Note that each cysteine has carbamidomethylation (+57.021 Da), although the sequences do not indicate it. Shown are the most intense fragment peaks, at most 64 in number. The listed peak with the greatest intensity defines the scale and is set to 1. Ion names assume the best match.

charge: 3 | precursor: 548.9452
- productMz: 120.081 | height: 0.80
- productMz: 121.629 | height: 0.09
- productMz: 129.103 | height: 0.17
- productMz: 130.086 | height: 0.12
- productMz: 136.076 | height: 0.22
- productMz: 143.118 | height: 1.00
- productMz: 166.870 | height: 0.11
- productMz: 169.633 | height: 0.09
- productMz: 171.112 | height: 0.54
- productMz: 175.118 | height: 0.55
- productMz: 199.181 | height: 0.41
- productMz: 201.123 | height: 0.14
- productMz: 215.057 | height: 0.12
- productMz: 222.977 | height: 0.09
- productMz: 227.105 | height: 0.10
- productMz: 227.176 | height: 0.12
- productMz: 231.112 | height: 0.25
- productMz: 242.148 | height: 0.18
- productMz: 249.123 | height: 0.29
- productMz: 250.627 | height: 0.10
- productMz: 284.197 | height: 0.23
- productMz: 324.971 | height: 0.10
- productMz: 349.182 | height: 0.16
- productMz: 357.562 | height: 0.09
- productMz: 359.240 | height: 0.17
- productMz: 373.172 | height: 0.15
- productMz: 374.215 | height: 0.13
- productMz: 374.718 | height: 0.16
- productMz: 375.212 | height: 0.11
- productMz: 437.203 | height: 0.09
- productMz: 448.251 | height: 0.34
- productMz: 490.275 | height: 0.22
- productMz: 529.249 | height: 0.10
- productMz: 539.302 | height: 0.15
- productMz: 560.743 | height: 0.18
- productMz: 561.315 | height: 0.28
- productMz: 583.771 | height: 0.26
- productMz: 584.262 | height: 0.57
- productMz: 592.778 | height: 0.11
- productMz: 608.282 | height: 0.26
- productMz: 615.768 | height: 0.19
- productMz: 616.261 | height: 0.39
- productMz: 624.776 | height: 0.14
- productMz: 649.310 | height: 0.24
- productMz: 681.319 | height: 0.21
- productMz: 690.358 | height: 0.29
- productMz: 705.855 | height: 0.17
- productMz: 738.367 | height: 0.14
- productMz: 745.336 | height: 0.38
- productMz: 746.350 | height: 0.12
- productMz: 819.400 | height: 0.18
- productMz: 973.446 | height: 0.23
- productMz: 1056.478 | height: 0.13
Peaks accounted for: 175.118 y1 +R, 349.182 y3 +SS, 448.251 y4 +V, 608.282 y5 +C, 745.336 y6 +H, 373.172 y6 2+, 973.446 y8 +LD, 560.743 y9 2+ +M[Oxidation], 624.776 y10 2+ +Q, 681.319 y11 2+ +I, 171.112 b2 +GI, 284.197 b3 +L, 592.778 y10-CH4SO 2+, 615.768 y10-H2O 2+, 616.261 y10-NH3 2+, 143.118 a2, 199.181 internal IL-CO, 227.176 internal IL, 242.148 internal IQ
What it could be:
#1 GILIQM[Oxidation]LDHCVSSR [0.99]
Modifications: oxidation on M6 | Chemical formula: C68H117N21O22S2 | Monoisotopic mass: 1643.8123 Da | Error: +0.9 ppm | Share of listed intensity explained: 48% | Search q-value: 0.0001 | From protein: Nephrocystin 3-like N-terminal domain-containing protein (ASPBRDRAFT_162737, A0A1L9U5M6) | Protein's organism: Aspergillus brasiliensis | Precursor neutral mass: 1643.814 Da

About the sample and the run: Derived from Aspergillus brasiliensis CBS 101740. Recorded for this sample: strain: CBS 101740; material: conidia; treatment: untreated control; dose: 0 J/cm2. The protease here was trypsin. Measurements were performed with Q Exactive HF as the instrument.